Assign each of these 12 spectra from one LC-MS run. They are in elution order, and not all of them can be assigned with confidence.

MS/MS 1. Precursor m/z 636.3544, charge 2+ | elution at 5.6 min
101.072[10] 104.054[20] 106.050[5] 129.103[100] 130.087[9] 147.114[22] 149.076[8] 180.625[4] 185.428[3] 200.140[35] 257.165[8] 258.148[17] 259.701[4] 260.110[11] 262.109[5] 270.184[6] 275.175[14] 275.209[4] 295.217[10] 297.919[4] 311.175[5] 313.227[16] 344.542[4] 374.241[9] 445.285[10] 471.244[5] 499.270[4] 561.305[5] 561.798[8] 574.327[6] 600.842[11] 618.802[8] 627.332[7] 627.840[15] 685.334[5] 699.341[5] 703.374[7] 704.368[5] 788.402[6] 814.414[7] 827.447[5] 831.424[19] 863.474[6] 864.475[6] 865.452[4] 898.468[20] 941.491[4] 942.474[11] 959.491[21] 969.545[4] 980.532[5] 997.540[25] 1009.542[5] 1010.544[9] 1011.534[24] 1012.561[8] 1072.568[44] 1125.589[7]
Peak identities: [(147.114, "y1 +K"), (275.175, "y2 +Q"), (374.241, "y3 +V"), (445.285, "y4 +A"), (574.327, "y5 +E"), (703.374, "y6 +E"), (831.424, "y7 +Q"), (959.491, "y8 +Q"), (1072.568, "y9 +L"), (600.842, "y10^2 +K"), (200.140, "b2 +AK"), (313.227, "b3 +L"), (827.447, "b7"), (898.468, "b8 +A"), (997.540, "b9 +V"), (499.270, "b9^2"), (1125.589, "b10 +Q"), (129.103, "y1-H2O"), (130.087, "y1-NH3"), (257.165, "y2-H2O"), (258.148, "y2-NH3"), (814.414, "y7-NH3"), (941.491, "y8-H2O"), (942.474, "y8-NH3"), (471.244, "y8-H2O^2"), (295.217, "b3-H2O"), (980.532, "b9-NH3"), (969.545, "a9"), (627.840, "parent-NH3^2"), (101.072, "Q immonium")]
Best hit: AKLQQEEAVQK 0.99

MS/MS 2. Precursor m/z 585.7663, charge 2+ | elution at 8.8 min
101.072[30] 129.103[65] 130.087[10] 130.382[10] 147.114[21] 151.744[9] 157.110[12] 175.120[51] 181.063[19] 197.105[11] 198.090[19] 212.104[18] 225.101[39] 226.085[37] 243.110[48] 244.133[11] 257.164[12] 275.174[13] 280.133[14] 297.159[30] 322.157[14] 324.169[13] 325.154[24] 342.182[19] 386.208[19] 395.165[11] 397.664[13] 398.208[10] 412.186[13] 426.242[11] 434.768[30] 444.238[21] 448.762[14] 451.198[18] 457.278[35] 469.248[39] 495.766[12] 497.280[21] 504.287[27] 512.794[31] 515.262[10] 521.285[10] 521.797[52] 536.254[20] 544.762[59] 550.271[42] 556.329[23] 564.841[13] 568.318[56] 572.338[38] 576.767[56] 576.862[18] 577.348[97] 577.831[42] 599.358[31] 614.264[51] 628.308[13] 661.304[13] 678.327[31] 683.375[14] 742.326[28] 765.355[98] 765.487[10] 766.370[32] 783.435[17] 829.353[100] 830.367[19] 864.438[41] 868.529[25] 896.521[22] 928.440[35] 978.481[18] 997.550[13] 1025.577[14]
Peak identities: [(175.120, "y1 +R"), (322.157, "y2 +M[Oxidation]"), (451.198, "y3 +E"), (614.264, "y4 +Y"), (742.326, "y5 +Q"), (829.353, "y6 +S"), (928.440, "y7 +V"), (243.110, "b2 +QN"), (342.182, "b3 +V"), (157.110, "y1-H2O"), (678.327, "y5-CH4SO"), (765.355, "y6-CH4SO"), (225.101, "b2-H2O"), (226.085, "b2-NH3"), (324.169, "b3-H2O"), (325.154, "b3-NH3"), (412.186, "b4-NH3"), (101.072, "a1"), (576.767, "parent-H2O^2")]
Best hit: QNVSQYEM[Oxidation]R 0.99
Probable second peptide in the scan: RTWKPNLQK/2 at m/z 585.84, with y1 147.114, y2 275.174, b3 444.238, b4 572.338, y5 599.358, b6 783.435, b7 896.521

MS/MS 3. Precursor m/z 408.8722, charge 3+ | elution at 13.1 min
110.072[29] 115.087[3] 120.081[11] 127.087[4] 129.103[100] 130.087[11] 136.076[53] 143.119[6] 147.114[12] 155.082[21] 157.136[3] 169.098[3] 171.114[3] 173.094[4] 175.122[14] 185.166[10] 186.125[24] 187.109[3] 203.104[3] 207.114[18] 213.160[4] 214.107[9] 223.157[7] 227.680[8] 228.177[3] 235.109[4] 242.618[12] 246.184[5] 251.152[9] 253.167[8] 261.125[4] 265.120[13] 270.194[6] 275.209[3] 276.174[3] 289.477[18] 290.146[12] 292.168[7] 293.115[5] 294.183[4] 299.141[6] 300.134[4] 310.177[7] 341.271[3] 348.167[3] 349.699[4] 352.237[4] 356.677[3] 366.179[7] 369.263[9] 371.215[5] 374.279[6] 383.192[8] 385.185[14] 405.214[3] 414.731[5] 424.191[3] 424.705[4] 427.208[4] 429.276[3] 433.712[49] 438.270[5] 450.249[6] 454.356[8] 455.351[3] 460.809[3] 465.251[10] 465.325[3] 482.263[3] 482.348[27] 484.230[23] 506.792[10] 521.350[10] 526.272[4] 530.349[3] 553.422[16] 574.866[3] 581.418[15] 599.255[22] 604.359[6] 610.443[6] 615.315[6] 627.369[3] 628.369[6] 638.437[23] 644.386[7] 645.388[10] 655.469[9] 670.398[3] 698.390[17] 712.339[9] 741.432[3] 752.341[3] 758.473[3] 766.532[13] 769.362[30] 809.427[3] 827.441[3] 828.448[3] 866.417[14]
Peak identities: [(147.114, "y1 +K"), (275.209, "y2 +K"), (438.270, "y3 +Y"), (698.390, "y5 +PY"), (349.699, "y5^2"), (827.441, "y6 +E"), (235.109, "b2 +AY"), (129.103, "y1-H2O"), (130.087, "y1-NH3"), (809.427, "y6-H2O"), (405.214, "y6-H2O^2"), (207.114, "a2"), (136.076, "Y immonium")]
Best hit: AYYEPYYKK 0.90
Probable second peptide in the scan: IRVLVGKPGLDGHDR/4 at m/z 408.74, with b2 270.194, y2 290.146, b3 369.263, y3 427.208, b4 482.348, y4 484.230, b5 581.418, y5 599.255, b6 638.437, y6 712.339, b7 766.532, y7 769.362, y8 866.417

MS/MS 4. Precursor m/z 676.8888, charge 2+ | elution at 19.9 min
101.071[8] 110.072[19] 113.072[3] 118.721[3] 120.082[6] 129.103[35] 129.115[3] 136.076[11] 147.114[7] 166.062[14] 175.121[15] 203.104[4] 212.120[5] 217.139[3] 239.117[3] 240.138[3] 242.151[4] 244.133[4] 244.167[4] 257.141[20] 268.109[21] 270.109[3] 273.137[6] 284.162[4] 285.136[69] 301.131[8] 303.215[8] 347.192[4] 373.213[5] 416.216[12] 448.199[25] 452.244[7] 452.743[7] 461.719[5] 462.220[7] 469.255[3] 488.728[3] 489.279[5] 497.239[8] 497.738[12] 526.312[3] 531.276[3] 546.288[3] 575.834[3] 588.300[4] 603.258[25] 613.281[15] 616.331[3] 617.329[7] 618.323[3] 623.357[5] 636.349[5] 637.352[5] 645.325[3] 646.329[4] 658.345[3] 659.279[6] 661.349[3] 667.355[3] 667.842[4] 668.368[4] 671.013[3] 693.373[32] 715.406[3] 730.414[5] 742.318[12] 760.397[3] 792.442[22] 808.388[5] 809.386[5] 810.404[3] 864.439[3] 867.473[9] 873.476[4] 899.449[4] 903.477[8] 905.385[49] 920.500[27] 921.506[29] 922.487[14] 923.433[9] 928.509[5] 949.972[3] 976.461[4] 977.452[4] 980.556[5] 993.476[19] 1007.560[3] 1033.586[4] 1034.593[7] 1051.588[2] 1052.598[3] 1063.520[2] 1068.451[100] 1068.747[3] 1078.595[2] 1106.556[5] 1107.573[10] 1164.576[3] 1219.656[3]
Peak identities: [(147.114, "y1 +K"), (546.288, "y5"), (617.329, "y6 +A"), (730.414, "y7 +I"), (867.473, "y8 +H"), (980.556, "y9 +L"), (1051.588, "y10 +A"), (575.834, "y11^2 +V"), (203.104, "b2 +TT"), (373.213, "b4 +VA"), (623.357, "b6 +LH"), (1007.560, "b10"), (1078.595, "b11 +A"), (129.103, "y1-H2O"), (1033.586, "y10-H2O"), (284.162, "b3-H2O"), (668.368, "parent-NH3^2"), (101.071, "Q immonium"), (110.072, "H immonium"), (1052.598, "y10 M+1")]
Best hit: TTVALHIAAEAQK 0.90
Probable second peptide in the scan: KTAATDGYNAIQVGFGEKR/3 at m/z 676.02, with y1 175.121, y2 303.215, y4 489.279, b6 588.300, y5 636.349, b7 645.325, y6 693.373, y7 792.442, b8 808.388, y8 920.500, b10 993.476, b11 1106.556

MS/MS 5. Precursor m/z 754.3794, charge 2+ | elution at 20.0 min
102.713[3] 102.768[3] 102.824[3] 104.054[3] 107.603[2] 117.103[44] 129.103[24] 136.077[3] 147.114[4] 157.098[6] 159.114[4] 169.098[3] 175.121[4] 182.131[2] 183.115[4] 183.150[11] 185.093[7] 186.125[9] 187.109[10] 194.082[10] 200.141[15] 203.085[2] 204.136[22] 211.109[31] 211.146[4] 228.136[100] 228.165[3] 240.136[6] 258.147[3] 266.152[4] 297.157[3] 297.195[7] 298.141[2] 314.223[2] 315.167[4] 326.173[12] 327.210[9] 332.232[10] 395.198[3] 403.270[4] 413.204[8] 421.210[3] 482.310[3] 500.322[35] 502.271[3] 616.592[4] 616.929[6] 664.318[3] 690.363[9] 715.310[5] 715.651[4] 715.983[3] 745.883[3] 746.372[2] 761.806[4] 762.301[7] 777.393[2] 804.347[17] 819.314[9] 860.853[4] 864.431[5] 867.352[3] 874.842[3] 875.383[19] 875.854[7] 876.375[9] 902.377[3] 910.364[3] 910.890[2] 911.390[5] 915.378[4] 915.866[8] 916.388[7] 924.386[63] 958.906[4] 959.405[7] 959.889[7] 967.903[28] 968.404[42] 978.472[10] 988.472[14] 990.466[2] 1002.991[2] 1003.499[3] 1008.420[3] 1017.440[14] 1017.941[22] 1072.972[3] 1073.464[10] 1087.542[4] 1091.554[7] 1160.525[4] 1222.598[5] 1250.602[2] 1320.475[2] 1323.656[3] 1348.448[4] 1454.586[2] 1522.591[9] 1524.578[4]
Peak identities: [(175.121, "y1 +R"), (804.347, "y7"), (875.383, "y8 +A"), (988.472, "y9 +L"), (1087.542, "y10 +V"), (1250.602, "y11 +Y"), (258.147, "b3 +GTV"), (421.210, "b4 +Y"), (240.136, "b3-H2O"), (502.271, "b5-H2O"), (136.077, "Y immonium")]
Best hit: GTVYVLAPNDDTSR 0.90

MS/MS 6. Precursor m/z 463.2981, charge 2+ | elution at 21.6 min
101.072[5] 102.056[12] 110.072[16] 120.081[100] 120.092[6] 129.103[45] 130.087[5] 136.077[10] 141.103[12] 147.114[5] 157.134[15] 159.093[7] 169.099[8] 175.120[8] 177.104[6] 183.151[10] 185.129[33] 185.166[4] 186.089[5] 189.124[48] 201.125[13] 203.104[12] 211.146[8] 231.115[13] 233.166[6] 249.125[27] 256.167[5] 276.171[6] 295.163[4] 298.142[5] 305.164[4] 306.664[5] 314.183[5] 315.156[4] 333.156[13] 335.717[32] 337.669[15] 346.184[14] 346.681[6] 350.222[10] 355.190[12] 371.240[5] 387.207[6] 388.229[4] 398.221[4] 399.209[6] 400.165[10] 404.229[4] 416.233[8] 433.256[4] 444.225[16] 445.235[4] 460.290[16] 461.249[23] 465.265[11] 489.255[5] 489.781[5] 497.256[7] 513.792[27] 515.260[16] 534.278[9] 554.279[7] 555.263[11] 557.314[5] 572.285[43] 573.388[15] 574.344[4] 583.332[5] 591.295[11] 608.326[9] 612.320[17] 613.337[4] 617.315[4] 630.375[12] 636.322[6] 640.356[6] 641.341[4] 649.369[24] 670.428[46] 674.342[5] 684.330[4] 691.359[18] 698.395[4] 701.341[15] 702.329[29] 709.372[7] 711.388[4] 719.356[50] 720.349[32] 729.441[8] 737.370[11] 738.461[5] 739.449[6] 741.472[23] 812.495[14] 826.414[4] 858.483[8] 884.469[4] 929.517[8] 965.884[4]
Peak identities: [(175.120, "y1 +R"), (276.171, "y2 +T"), (460.290, "y4 +AL"), (670.428, "y6 +PL"), (335.717, "y6^2"), (741.472, "y7 +A"), (371.240, "y7^2"), (812.495, "y8 +A"), (185.129, "b2 +LA"), (256.167, "b3 +A"), (157.134, "a2")]
Best hit: LAAPLALTR 0.99
Probable second peptide in the scan: VIHFDVDPAEVNKNVR/4 at m/z 463.75, with b3 350.222, b5 612.320, y5 630.375, b6 711.388, y6 729.441, b7 826.414, y7 858.483, y8 929.517

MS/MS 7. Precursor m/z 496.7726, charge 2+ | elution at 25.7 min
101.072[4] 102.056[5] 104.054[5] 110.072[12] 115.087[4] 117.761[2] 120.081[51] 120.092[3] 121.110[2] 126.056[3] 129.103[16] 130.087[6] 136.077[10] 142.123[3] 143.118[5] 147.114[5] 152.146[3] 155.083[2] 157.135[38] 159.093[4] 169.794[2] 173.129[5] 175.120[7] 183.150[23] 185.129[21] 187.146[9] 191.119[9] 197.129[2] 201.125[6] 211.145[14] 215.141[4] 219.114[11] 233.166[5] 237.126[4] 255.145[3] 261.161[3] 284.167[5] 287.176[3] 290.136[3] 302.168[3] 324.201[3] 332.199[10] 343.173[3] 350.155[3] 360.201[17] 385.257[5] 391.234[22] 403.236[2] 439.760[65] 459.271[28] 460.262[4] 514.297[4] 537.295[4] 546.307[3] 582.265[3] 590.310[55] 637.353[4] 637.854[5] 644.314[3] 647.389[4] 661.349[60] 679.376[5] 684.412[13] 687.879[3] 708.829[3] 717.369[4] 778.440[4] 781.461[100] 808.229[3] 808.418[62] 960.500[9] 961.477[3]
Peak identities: [(175.120, "y1 +R"), (360.201, "y3 +AN"), (459.271, "y4 +V"), (590.310, "y5 +M"), (661.349, "y6 +A"), (808.418, "y7 +F"), (185.129, "b2 +AL"), (332.199, "b3 +F"), (403.236, "b4 +A"), (343.173, "y3-NH3"), (157.135, "a2"), (191.119, "int(FA-CO)"), (219.114, "int(FA)"), (233.166, "int(LF-CO)"), (261.161, "int(LF)"), (350.155, "int(FAM)"), (104.054, "M immonium"), (120.081, "F immonium")]
Best hit: ALFAMVANR 0.99

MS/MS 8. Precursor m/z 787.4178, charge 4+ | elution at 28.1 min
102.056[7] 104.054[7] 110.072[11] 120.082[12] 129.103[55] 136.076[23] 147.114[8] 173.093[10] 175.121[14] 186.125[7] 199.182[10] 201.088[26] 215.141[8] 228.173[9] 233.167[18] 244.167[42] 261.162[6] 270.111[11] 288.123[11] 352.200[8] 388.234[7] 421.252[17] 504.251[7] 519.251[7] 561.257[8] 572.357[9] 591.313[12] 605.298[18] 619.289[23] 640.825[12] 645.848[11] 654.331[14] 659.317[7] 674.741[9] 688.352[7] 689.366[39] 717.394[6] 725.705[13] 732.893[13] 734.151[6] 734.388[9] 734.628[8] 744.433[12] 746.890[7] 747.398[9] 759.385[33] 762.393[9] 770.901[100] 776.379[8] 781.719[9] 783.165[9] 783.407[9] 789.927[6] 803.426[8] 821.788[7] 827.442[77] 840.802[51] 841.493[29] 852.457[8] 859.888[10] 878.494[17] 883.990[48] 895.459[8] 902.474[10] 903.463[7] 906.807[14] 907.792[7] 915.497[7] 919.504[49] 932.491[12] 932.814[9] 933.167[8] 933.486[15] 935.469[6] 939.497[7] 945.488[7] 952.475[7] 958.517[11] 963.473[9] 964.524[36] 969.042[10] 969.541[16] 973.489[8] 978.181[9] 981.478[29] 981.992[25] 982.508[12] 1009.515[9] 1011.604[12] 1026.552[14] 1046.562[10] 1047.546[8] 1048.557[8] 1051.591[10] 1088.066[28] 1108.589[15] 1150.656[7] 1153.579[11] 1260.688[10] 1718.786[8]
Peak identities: [(175.121, "y1 +R"), (388.234, "y4 +AAA"), (572.357, "y6 +AL"), (744.433, "y8 +TA"), (841.493, "y9 +P"), (421.252, "y9^2"), (770.901, "y15^2"), (963.473, "y19^2"), (932.491, "y26^3"), (978.181, "y27^3 +H"), (215.141, "b2 +LT"), (352.200, "b3 +H"), (1088.066, "b19^2"), (725.705, "b19^3"), (1153.579, "b20^2 +M"), (762.393, "y15-NH3^2"), (1260.688, "b11-H2O"), (783.165, "parent-NH3^4"), (504.251, "int(LENF)"), (102.056, "E immonium"), (104.054, "M immonium"), (110.072, "H immonium"), (120.082, "F immonium")]
Best hit: LTHLLENFRPGRGDDIQPDMPTAALAAAR 0.90; else AEVKYPDKYDVALLYSSRPAQTAGVFTR as its M+1 isotope 0.05
More than one peptide fits the precursor and some of the fragments.

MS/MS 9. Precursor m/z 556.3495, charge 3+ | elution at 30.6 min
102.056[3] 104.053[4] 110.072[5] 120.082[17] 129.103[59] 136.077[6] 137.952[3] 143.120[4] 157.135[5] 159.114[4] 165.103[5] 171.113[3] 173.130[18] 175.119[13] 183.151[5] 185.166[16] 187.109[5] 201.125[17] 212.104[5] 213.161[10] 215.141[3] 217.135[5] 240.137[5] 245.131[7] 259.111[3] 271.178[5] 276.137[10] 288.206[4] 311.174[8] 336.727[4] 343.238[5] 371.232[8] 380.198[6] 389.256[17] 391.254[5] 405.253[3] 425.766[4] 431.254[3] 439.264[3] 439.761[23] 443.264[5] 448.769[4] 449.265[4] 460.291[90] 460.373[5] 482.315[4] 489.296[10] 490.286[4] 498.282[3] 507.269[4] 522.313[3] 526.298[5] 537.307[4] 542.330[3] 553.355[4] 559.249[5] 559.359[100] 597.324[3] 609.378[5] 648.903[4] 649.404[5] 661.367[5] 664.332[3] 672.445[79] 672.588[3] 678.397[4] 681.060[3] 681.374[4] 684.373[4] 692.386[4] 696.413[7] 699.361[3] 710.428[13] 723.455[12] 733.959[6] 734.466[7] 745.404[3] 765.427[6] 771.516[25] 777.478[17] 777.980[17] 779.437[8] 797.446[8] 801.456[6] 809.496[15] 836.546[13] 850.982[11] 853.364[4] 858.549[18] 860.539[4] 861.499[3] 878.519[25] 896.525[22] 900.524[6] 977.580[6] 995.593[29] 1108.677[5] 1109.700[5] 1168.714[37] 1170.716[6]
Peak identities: [(175.119, "y1 +R"), (288.206, "y2 +I"), (389.256, "y3 +T"), (460.291, "y4 +A"), (559.359, "y5 +V"), (672.445, "y6 +L"), (336.727, "y6^2"), (771.516, "y7 +V"), (858.549, "y8 +S"), (1168.714, "y11 +PNV"), (648.903, "y12^2 +K"), (733.959, "y14^2 +GL"), (777.478, "y15^2 +S"), (201.125, "b2 +LS"), (371.232, "b4 +GL"), (710.428, "b7 +KPN"), (809.496, "b8 +V"), (405.253, "b8^2"), (896.525, "b9 +S"), (448.769, "b9^2"), (995.593, "b10 +V"), (1108.677, "b11 +L"), (271.178, "y2-NH3"), (443.264, "y4-NH3"), (542.330, "y5-NH3"), (240.137, "b3-H2O"), (878.519, "b9-H2O"), (439.761, "b9-H2O^2"), (977.580, "b10-H2O"), (489.296, "b10-H2O^2"), (173.130, "a2"), (343.238, "a4"), (143.120, "int(GL-CO)"), (159.114, "int(VS-CO)"), (171.113, "int(GL)"), (185.166, "int(VL-CO)"), (187.109, "int(VS)"), (212.104, "int(PN)"), (213.161, "int(VL)"), (215.141, "int(TI)"), (311.174, "int(PNV)"), (649.404, "y12^2 M+1"), (734.466, "y14^2 M+1"), (777.980, "y15^2 M+1")]
Best hit: LSGLKPNVSVLVATIR 0.99

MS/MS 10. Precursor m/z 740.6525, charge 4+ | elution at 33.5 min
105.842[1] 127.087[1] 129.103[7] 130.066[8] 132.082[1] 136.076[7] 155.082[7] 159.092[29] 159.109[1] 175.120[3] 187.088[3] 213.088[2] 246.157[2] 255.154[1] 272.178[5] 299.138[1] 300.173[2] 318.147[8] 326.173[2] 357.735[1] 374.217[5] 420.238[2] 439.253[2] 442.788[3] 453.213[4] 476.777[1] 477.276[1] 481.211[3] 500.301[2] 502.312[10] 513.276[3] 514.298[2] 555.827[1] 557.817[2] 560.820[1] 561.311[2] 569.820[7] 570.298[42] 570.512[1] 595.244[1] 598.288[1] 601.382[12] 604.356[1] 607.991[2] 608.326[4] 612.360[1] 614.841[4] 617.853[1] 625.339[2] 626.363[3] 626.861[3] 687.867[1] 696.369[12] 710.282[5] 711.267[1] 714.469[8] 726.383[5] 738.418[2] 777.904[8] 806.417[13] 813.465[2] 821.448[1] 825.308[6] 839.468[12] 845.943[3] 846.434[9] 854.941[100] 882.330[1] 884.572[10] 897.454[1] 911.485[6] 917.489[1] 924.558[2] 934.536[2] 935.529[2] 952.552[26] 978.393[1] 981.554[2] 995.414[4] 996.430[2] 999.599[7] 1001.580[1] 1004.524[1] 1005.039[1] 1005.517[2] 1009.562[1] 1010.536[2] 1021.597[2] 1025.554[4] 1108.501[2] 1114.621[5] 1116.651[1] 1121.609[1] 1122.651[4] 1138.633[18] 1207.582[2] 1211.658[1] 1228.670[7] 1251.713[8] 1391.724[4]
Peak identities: [(175.120, "y1 +R"), (246.157, "y2 +A"), (374.217, "y3 +Q"), (502.312, "y4 +K"), (601.382, "y5 +V"), (714.469, "y6 +I"), (357.735, "y6^2"), (884.572, "y8 +GL"), (442.788, "y8^2"), (999.599, "y9 +D"), (500.301, "y9^2"), (1114.621, "y10 +D"), (557.817, "y10^2"), (1228.670, "y11 +N"), (614.841, "y11^2"), (1391.724, "y12 +Y"), (696.369, "y12^2"), (777.904, "y13^2 +Y"), (806.417, "y14^2 +G"), (854.941, "y15^2 +P"), (570.298, "y15^3"), (911.485, "y16^2 +L"), (607.991, "y16^3"), (1004.524, "y17^2 +W"), (514.298, "b5"), (726.383, "b7 +PD"), (839.468, "b8 +L"), (420.238, "b8^2"), (952.552, "b9 +I"), (476.777, "b9^2"), (1138.633, "b10 +W"), (569.820, "b10^2"), (1251.713, "b11 +L"), (626.363, "b11^2"), (1211.658, "y11-NH3"), (845.943, "y15-H2O^2"), (846.434, "y15-NH3^2"), (821.448, "b8-H2O"), (934.536, "b9-H2O"), (935.529, "b9-NH3"), (1121.609, "b10-NH3"), (560.820, "b10-H2O^2"), (561.311, "b10-NH3^2"), (617.853, "b11-NH3^2"), (924.558, "a9"), (127.087, "int(PG-CO)"), (155.082, "int(PG)"), (213.088, "int(PD)"), (272.178, "int(IW-CO)"), (300.173, "int(IW)"), (318.147, "int(PGY)"), (326.173, "int(PDL)"), (481.211, "int(PGYY)"), (625.339, "int(PDLIW)"), (710.282, "int(PGYYND)"), (738.418, "int(PDLIWL)"), (136.076, "Y immonium"), (159.092, "W immonium"), (477.276, "b9^2 M+1"), (608.326, "y16^3 M+1"), (626.861, "b11^2 M+1")]
Best hit: IKGTNPDLIWLPGYYNDDGLIVKQAR 0.99

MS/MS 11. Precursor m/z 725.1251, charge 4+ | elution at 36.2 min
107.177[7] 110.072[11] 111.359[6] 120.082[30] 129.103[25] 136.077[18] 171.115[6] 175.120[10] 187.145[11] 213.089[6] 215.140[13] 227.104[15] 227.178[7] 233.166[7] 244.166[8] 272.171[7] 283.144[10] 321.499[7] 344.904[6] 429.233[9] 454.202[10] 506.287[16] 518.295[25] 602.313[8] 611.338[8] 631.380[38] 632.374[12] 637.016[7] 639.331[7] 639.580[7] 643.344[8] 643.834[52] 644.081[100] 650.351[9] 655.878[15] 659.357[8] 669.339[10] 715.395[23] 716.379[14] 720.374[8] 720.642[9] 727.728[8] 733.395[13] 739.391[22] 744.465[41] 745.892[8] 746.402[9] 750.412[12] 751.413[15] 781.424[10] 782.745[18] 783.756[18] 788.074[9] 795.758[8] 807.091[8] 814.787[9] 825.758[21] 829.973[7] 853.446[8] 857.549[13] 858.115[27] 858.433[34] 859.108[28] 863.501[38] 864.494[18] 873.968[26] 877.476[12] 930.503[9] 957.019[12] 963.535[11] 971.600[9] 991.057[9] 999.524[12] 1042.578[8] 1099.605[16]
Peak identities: [(175.120, "y1 +R"), (272.171, "y2 +P"), (506.287, "y4 +PH"), (643.344, "y5 +H"), (745.892, "y13^2"), (781.424, "y14^2 +A"), (873.968, "y16^2 +GQ"), (930.503, "y17^2 +L"), (715.395, "y19^3 +FH"), (782.745, "y21^3 +MA"), (825.758, "y22^3 +E"), (858.115, "y23^3 +P"), (643.834, "y23^4"), (110.072, "H immonium"), (120.082, "F immonium"), (136.077, "Y immonium"), (644.081, "y23^4 M+1")]
Best hit: [Gln->pyro-Glu]-QLTPEMAFHLGQAGAYVLSKEHPHPR 0.90

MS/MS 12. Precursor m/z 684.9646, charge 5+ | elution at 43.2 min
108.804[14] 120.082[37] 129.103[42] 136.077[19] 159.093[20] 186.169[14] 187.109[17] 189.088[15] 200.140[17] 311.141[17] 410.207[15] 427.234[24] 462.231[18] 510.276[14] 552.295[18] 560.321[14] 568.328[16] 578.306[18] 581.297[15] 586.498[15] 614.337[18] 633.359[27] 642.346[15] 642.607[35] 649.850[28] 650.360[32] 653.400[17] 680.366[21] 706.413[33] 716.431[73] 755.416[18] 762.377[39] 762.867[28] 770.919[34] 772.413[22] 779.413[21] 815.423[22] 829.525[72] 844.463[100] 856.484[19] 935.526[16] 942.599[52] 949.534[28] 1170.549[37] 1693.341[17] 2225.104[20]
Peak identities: [(935.526, "y7"), (568.328, "y9^2 +SL"), (649.850, "y10^2 +Y"), (706.413, "y11^2 +I"), (770.919, "y12^2 +E"), (844.463, "y13^2 +F"), (949.534, "y15^2 +PL"), (633.359, "y15^3"), (762.377, "b15^2"), (189.088, "a2"), (120.082, "F immonium"), (136.077, "Y immonium")]
Best hit: TDSTPVEQPKPTAGNPLFEIYSLFLDKKER 0.60; else another sequence or form 0.40
Probable second peptide in the scan: LGANAILGVSLAAAK/2 at m/z 684.92, with b5 427.234, b7 653.400, y8 716.431, y9 829.525, y10 942.599

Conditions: Organism(s): Acididesulfobacillus acetoxydans. Sample details: strain: DSM 29876; material: cells; medium: anoxic basal medium with glycerol and yeast extract; time: mid-exponential phase; treatment: nitrate as electron acceptor (20 mM nitrate). Proteolysis: trypsin. Fragmentation was carried out by HCD, with Orbitrap Exploris 480 as the instrument.